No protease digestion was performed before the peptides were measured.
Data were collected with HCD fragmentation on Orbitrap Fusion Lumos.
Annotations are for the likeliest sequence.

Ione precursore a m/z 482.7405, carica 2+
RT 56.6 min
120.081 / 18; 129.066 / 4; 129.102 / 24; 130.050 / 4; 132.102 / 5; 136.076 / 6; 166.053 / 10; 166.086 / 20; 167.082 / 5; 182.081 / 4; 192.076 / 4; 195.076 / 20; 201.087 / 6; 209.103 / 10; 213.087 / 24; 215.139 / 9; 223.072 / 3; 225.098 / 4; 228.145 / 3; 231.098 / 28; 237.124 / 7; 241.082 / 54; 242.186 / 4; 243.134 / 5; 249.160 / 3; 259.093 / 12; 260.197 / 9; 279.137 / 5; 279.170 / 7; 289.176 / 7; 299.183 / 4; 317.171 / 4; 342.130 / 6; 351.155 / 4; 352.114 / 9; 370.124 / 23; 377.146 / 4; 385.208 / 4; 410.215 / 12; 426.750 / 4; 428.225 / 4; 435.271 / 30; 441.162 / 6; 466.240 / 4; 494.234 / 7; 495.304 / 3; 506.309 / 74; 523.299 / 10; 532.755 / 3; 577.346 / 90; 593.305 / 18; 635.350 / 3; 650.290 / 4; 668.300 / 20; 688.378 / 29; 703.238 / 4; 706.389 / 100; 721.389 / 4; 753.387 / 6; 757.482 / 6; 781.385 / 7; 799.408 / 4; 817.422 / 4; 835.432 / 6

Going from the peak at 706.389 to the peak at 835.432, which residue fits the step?
The gap is 129.043, which matches glutamate (E), residue mass 129.043.

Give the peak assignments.
166.09: y1; 279.17: y2; 435.27: y3; 506.31: y4; 577.35: y5; 289.18: y5 2+; 706.39: y6; 835.43: y7; 259.09: b2; 688.38: y6-H2O; 817.42: y7-H2O; 241.08: b2-H2O; 370.12: b3-H2O; 441.16: b4-H2O; 668.30: b6-H2O; 781.39: b7-H2O; 231.10: a2; 201.09: int(EA); 228.15: int(AR); 299.18: int(AAR); 428.23: int(EAAR); 120.08: imm F

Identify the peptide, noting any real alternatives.
1. EEEAARLF (prob. 0.99)

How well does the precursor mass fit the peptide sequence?
That is an error of +0.3 ppm, since the calculated m/z is 482.7404.

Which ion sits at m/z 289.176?
The signal at m/z 289.176 corresponds to y5 2+, namely the last 5 residues (AARLF), charge 2+.